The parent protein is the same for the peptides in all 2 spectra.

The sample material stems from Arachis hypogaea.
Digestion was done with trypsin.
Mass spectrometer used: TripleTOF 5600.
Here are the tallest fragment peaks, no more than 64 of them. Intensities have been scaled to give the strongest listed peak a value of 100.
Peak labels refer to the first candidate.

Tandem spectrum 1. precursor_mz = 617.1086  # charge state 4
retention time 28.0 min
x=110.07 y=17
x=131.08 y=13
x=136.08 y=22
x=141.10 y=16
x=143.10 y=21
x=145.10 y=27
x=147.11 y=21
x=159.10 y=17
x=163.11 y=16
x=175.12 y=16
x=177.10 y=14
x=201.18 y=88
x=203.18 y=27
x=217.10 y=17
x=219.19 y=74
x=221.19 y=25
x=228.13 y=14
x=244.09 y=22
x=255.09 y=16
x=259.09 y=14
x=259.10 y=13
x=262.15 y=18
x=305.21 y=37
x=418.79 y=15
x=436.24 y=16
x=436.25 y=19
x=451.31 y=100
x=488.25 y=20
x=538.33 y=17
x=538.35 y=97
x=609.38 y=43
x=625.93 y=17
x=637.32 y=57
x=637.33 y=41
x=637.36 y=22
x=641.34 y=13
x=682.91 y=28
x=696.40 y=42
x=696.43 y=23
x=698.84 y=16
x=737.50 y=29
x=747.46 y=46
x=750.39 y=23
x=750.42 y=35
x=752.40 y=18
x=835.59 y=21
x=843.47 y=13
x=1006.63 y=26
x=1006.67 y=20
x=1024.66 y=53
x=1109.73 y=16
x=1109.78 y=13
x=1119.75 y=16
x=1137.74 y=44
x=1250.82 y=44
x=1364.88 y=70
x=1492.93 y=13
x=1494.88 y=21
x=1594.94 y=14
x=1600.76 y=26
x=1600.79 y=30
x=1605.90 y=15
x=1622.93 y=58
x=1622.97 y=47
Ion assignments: y1 at 451.31, y2 at 538.35, y3 at 609.38, y4 at 696.43, y5 at 843.47, b1 at 737.50, b2(2+) at 418.79, b4 at 1024.66, b5 at 1137.74, b6 at 1250.82, b7 at 1364.88, b8(2+) at 747.46, b9 at 1622.97, b4-H2O at 1006.67, b5-H2O at 1119.75, b9-NH3 at 1605.90, a9 at 1594.94
Matches:
  [iTRAQ8plex]-K[iTRAQ8plex]VTSILNEEFSASK[iTRAQ8plex] (near certain, 99%)

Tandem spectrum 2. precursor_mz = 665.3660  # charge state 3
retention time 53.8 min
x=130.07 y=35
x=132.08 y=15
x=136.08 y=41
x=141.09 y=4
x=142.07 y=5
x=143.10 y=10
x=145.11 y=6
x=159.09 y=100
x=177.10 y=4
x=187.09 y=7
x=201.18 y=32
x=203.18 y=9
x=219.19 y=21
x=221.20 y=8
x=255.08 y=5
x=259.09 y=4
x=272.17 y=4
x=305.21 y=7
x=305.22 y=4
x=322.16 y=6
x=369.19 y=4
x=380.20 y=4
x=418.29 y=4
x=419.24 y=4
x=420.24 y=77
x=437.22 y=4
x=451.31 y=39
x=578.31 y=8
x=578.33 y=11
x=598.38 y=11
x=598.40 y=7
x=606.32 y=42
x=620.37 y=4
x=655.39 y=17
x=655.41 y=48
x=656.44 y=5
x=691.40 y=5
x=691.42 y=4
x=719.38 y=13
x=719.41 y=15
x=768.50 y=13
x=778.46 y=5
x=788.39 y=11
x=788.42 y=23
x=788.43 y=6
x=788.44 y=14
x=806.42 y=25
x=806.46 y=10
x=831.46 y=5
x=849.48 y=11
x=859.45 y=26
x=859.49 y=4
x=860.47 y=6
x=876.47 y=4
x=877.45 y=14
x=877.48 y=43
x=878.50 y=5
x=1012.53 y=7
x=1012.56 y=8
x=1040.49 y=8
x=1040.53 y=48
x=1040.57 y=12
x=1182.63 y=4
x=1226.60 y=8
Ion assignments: y1 at 451.31, y2 at 598.38, y3 at 655.41, y4 at 768.50, b1 at 420.24, b2 at 606.32, b3 at 719.41, b4 at 806.42, b5 at 877.48, b6 at 1040.53, b7 at 1226.60, b4-H2O at 788.42, b5-H2O at 859.45, a2 at 578.33, a3 at 691.40, a5 at 849.48, imm Y at 136.08, imm W at 159.09
Matches:
  [iTRAQ8plex]-DWLSAYWLGFK[iTRAQ8plex] (near certain, 99%)

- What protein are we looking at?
  2-oxoglutarate dehydrogenase, mitochondrial (Ahy_A04g017206, A0A445DAD3).

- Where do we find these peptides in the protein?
  KVTSILNEEFSASK (559-572), DWLSAYWLGFK (580-590).

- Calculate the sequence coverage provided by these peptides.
  2%, that is 25 of 1051 residues.